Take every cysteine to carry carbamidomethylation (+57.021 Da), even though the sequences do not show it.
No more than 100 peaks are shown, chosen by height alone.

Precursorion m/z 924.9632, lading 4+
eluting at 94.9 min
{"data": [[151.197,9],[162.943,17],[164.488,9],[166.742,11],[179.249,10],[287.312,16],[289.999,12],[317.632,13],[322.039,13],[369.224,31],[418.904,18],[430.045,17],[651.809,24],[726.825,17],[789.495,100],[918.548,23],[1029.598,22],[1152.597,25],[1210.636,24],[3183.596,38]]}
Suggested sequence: KLPEIPRDEPEEEAQIEEQPEYEEPPLLPPR - 0.60; else none of these - 0.40
Precursor neutral mass: 3695.824 Da
Annotated peaks: y3 (369.224), y7 (789.495), y8 (918.548), y10 (1210.636)

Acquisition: Conditions of this sample: organism: Carassius carassius. Digestion: trypsin. Instrument: Q Exactive.